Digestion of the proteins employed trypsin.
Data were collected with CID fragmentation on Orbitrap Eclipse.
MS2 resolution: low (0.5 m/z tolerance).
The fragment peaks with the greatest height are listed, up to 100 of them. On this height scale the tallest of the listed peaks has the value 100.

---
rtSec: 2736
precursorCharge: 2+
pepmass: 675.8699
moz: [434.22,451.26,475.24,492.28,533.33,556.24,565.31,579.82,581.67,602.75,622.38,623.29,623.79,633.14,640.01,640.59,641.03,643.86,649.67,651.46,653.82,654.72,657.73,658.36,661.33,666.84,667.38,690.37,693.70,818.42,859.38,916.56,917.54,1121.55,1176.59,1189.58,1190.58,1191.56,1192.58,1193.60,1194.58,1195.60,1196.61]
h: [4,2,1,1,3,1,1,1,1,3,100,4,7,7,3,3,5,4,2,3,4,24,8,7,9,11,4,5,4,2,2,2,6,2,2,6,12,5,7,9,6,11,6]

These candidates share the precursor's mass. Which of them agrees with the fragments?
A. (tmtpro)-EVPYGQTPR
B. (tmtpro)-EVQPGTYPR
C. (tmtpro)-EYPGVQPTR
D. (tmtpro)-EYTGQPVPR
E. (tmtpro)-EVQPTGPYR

E; (tmtpro)-EVQPTGPYR. How many b and y ions match? 5 for A, 8 for B, 4 for C, 4 for D and 10 for E.

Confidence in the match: very high, 99%
Fragment annotation: {"434.22": "b1", "533.33": "b2", "661.33": "b3", "666.84": "parent-H2O(2+)", "690.37": "y6", "916.56": "b6", "917.54": "y8", "1176.59": "b8"}